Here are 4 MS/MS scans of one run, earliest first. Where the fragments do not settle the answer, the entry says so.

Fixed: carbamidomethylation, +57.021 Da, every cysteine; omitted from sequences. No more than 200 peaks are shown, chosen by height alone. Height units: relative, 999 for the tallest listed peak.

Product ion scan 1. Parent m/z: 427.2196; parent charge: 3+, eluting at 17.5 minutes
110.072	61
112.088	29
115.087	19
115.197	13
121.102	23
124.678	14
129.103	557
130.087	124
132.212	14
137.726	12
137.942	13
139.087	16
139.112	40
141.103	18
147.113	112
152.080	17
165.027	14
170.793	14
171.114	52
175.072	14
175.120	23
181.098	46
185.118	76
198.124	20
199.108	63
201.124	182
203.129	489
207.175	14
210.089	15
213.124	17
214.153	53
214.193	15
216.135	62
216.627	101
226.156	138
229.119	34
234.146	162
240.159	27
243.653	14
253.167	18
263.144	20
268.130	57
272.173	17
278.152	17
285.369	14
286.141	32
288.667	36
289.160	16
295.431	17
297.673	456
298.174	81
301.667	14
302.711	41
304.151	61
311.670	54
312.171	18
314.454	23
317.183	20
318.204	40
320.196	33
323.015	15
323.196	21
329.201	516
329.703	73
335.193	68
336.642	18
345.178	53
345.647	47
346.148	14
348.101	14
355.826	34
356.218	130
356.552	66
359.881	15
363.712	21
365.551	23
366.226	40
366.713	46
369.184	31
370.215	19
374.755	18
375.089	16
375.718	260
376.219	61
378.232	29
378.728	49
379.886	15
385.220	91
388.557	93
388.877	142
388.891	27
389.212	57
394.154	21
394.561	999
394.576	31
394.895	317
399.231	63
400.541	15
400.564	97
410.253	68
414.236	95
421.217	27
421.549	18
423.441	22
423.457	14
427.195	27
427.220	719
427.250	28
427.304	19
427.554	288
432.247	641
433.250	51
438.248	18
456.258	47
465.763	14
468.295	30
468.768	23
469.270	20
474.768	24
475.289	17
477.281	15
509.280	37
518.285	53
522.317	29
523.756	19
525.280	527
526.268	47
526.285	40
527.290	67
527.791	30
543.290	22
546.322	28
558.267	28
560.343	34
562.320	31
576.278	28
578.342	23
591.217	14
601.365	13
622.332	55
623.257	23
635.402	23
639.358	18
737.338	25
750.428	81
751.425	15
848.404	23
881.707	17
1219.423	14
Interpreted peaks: 112.088 imm R-NH3, 129.103 y1-H2O, 130.087 y1-NH3, 147.113 y1, 171.114 int(PT-CO), 181.098 int(PT-H2O), 199.108 int(PT), 201.124 a2, 216.135 y2-H2O, 216.627 y4++, 226.156 int(PK), 229.119 b2, 234.146 y2, 263.144 b5-H3PO4++, 268.130 int(PTS-H2O), 286.141 int(PTS), 311.670 b6-H3PO4++, 312.171 b6-H3PO4++ M+1, 317.183 y3-H2O, 320.196 y6-H2O++, 329.201 y6++, 329.703 y6++ M+1, 335.193 y3, 363.712 y7-H3PO4++, 375.718 b7-H3PO4++, 376.219 b7-H3PO4++ M+1, 385.220 b3, 388.877 y10+++, 389.212 y10+++ M+1, 394.561 parent-H3PO4+++, 394.895 parent-H3PO4+++ M+1, 399.231 y8-H3PO4++, 414.236 y4-H2O, 421.217 parent-H2O+++, 421.549 parent-H2O+++ M+1, 427.220 parent+++, 427.554 parent+++ M+1, 432.247 y4, 433.250 y4 M+1, 438.248 b4-H2O, 456.258 b4, 474.768 b9-H3PO4++, 477.281 y9-H3PO4++, 518.285 b10-H3PO4++, 523.756 b9++, 525.280 b5-H3PO4, 526.268 y9++, 526.285 b5-H3PO4 M+1, 558.267 b10-H2O++, 560.343 y5, 622.332 b6-H3PO4, 623.257 b5, 750.428 b7-H3PO4, 751.425 b7-H3PO4 M+1, 848.404 b7
Sequences that fit:
  DLRAS(ph)PKPTSK - very high
Modifications: phosphorylation on S5
Elemental formula: C51H91N16O20P
Mass error: +2.9 ppm
Taxon: Homo sapiens

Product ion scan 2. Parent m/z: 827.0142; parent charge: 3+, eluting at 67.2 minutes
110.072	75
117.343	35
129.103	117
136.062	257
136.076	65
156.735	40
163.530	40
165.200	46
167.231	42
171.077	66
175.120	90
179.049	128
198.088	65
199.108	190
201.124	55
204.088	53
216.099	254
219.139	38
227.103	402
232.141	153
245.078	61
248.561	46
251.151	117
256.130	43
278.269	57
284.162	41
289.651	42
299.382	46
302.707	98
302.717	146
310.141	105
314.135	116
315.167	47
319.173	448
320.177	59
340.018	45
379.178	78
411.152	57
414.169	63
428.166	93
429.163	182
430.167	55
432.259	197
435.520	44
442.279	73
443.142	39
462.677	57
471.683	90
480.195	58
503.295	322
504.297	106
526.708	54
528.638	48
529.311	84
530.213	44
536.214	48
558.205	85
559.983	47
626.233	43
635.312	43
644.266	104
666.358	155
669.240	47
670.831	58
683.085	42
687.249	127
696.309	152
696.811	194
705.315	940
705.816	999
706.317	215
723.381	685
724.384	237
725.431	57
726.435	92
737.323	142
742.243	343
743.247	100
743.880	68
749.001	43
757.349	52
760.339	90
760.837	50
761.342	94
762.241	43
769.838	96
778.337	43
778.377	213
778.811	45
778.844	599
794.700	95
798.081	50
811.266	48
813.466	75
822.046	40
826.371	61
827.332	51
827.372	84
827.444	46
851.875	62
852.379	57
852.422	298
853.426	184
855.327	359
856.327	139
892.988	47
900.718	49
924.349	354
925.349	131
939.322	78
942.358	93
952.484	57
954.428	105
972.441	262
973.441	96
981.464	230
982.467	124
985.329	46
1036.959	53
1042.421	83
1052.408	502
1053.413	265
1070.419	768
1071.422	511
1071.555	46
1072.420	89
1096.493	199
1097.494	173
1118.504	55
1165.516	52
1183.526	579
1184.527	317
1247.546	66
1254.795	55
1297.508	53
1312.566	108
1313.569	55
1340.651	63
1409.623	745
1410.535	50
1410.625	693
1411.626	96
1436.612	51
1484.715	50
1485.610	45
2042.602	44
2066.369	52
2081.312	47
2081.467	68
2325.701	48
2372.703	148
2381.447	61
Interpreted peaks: 136.076 imm Y, 175.120 y1, 198.088 int(SQ-H2O), 199.108 int(PE-CO), 201.124 int(LS), 216.099 int(SQ), 227.103 int(PE), 232.141 y2, 245.078 int(DE), 314.135 int(PES), 319.173 y3, 320.177 y3 M+1, 379.178 b7-H3PO4++, 428.166 b7++, 429.163 int(PESD), 430.167 int(PESD) M+1, 432.259 y4, 462.677 b8-H2O++, 471.683 b8++, 503.295 y5, 504.297 y5 M+1, 526.708 b9-H2O++, 558.205 int(PESDE), 644.266 b6-H3PO4, 666.358 y6, 687.249 int(PESDEE), 696.309 y13-H2O++, 696.811 y13-H2O++ M+1, 705.315 y13++, 705.816 y13++ M+1, 706.317 y13++ M+2, 723.381 y7, 724.384 y7 M+1, 742.243 b6, 743.247 b6 M+1, 757.349 b7-H3PO4, 760.339 y14-H2O++, 760.837 y14-H2O++ M+1, 827.332 a7, 852.422 y8, 853.426 y8 M+1, 855.327 b7, 856.327 b7 M+1, 924.349 b8-H2O, 925.349 b8-H2O M+1, 942.358 b8, 972.441 b9-H3PO4, 973.441 b9-H3PO4 M+1, 981.464 y9, 982.467 y9 M+1, 1042.421 a9, 1052.408 b9-H2O, 1053.413 b9-H2O M+1, 1070.419 b9, 1071.422 b9 M+1, 1072.420 b9 M+2, 1096.493 y10, 1097.494 y10 M+1, 1165.516 y11-H2O, 1183.526 y11, 1184.527 y11 M+1, 1312.566 y12, 1313.569 y12 M+1, 1409.623 y13, 1410.625 y13 M+1, 1411.626 y13 M+2
Sequences that fit:
  SRS(ph)ESDLSQPESDEEGYALSGR - low
  SRSES(ph)DLSQPESDEEGYALSGR - low
  S(ph)RSESDLSQPESDEEGYALSGR - very low
Taxon: Homo sapiens

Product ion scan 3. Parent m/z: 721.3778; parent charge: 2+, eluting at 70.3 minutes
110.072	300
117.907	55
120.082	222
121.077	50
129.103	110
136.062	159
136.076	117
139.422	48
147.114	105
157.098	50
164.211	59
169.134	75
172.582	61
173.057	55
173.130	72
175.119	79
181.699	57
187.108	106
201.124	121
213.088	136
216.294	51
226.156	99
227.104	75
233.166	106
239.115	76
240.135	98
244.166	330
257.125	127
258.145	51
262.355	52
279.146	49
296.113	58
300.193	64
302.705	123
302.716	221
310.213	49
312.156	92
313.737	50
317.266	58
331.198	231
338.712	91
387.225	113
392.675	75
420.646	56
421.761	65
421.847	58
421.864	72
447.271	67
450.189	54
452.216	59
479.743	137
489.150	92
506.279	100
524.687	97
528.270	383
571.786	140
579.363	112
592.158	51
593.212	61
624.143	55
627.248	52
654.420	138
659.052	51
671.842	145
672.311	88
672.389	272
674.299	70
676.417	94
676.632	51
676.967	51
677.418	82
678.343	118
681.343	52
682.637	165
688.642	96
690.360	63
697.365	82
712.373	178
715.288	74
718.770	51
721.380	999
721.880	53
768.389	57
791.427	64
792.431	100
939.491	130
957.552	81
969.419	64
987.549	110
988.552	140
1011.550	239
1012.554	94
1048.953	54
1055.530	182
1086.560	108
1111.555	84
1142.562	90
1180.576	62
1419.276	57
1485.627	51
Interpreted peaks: 110.072 imm H, 129.103 y1-H2O, 147.114 y1, 187.108 b2, 226.156 y2-H2O, 244.166 y2, 300.193 b3, 331.198 y3, 387.225 b4, 479.743 y8++, 489.150 int(SPHS(ph)), 528.270 y9++, 571.786 y10++, 654.420 y6, 671.842 y12++, 672.389 parent-H3PO4++, 690.360 b7-H3PO4, 712.373 parent-H2O++, 721.380 parent++, 721.880 parent++ M+1, 957.552 y9-H3PO4, 1055.530 y9, 1111.555 b10, 1142.562 y10, 1180.576 b11-H2O
Sequences that fit:
  VSLSPHS(ph)PLLSPK - very high
Modifications: phosphorylation on S7
Elemental formula: C62H105N16O21P
Mass error: +2.3 ppm
Taxon: Homo sapiens

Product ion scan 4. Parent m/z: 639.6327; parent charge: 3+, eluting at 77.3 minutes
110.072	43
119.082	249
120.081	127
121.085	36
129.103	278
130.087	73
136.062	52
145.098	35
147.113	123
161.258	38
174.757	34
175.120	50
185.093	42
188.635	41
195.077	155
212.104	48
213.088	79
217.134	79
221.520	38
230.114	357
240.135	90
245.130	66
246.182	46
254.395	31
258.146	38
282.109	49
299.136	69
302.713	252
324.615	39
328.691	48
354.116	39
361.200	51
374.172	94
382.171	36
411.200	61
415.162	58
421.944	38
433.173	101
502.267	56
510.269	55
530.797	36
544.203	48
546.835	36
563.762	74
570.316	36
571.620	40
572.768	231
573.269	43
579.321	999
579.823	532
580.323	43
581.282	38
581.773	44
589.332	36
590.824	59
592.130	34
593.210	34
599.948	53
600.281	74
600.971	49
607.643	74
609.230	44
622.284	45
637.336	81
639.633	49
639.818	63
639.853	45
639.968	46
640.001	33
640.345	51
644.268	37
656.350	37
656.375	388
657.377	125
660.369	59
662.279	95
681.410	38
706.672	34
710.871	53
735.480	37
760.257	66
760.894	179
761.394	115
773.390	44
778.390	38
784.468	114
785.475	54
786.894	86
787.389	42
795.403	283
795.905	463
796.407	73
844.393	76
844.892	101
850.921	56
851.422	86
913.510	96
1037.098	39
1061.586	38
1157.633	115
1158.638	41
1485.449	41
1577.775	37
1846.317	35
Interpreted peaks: 120.081 imm F, 129.103 y1-H2O, 130.087 y1-NH3, 147.113 y1, 212.104 b2-H2O, 213.088 b2-NH3, 217.134 int(PF-CO), 230.114 b2, 240.135 int(EK-H2O), 245.130 int(PF), 246.182 y2, 258.146 int(EK), 299.136 b3-H3PO4, 328.691 y6++, 374.172 int(PFE), 411.200 int(PANQ), 502.267 int(PFEK), 510.269 int(PANQV), 530.797 y9++, 570.316 y10-H2O++, 579.321 y10++, 579.823 y10++ M+1, 580.323 y10++ M+2, 639.633 parent+++, 639.968 parent+++ M+1, 656.375 y6, 657.377 y6 M+1, 662.279 b6-H3PO4, 760.257 b6, 760.894 y13++, 761.394 y13++ M+1, 784.468 y7, 785.475 y7 M+1, 795.403 y14-H3PO4++, 795.905 y14-H3PO4++ M+1, 796.407 y14-H3PO4++ M+2, 844.393 y14++, 844.892 y14++ M+1, 913.510 y8, 1157.633 y10, 1158.638 y10 M+1
Sequences that fit:
  TQS(ph)TFDPFEKPANQVK - high
Modifications: phosphorylation on S3
Elemental formula: C82H126N21O30P
Mass error: +2.4 ppm
Taxon: Homo sapiens

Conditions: Organism(s): Homo sapiens. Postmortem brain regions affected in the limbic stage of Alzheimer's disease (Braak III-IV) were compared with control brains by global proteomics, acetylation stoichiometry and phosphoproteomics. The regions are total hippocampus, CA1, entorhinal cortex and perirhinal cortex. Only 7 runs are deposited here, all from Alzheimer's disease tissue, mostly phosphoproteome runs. Conditions of this sample: material: brain tissue, perirhinal cortex; clinical group: Alzheimer's disease (Braak stage III-IV); extract: Fe(III)-IMAC phosphopeptide enrichment. The enzyme used for digestion was trypsin. MS/MS on Q Exactive HF, fragmentation by HCD.